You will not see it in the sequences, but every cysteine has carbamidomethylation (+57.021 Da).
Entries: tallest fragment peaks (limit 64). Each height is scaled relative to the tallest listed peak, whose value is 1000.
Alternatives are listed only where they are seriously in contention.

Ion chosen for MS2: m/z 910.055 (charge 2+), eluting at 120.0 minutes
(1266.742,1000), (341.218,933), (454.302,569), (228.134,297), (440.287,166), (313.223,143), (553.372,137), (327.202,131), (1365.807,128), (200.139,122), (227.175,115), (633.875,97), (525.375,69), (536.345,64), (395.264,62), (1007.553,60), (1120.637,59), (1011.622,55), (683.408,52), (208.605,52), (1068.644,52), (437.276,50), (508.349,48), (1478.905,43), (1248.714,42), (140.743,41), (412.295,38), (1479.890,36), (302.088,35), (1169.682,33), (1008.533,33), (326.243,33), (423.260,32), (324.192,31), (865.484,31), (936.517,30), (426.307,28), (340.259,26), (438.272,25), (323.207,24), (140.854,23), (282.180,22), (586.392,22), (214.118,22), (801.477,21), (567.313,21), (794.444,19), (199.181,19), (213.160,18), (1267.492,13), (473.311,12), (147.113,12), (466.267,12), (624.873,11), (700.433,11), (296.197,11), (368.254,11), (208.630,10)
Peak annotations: y1 +K at 147.113 | y5 at 473.311 | y6 +L at 586.392 | y7 +N at 700.433 | y8 +T at 801.477 | y10 +PL at 1011.622 | y11 +G at 1068.644 | y12 +T at 1169.682 | y13 +P at 1266.742 | y13++ at 633.875 | y14 +V at 1365.807 | y14++ at 683.408 | y15 +L at 1478.905 | b2 +NL at 228.134 | b3 +L at 341.218 | b4 +L at 454.302 | b5 +V at 553.372 | y13-H2O++ at 624.873 | b3-H2O at 323.207 | b3-NH3 at 324.192 | b4-NH3 at 437.276 | b5-NH3 at 536.345 | a2 at 200.139 | a3 at 313.223 | a4 at 426.307 | a5 at 525.375 | int LL-CO at 199.181 | int LV at 213.160 | int AAA at 214.118 | int LL at 227.175 | int LLV at 326.243 | int LAAA at 327.202 | int LLL at 340.259 | int PTGPL at 466.267 | int PTGPLT at 567.313
Peptide call: NLLLVPTGPLTNLAAAIK [firm]
Chemical formula: C84H147N21O23
Calculated mass: 1818.0979 Da
Backbone bonds with an ion: 12 of 17
Protein's organism: Liquorilactobacillus hordei
Order not shown by the fragments: N1-L2, P9-L10, A14-I17

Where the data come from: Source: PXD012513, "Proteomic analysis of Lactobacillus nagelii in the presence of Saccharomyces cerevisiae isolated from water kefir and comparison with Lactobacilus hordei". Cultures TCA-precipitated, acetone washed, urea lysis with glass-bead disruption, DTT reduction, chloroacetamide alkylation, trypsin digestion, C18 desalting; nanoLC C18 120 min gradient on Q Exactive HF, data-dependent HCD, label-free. Conditions of this sample: organism: Liquorilactobacillus hordei; strain: TMW 1.1822; material: whole culture cells; treatment: none (single culture); time: 10 hour; medium: water kefir medium. For digestion, trypsin was used. MS2 spectra: HCD, acquired on Q Exactive HF.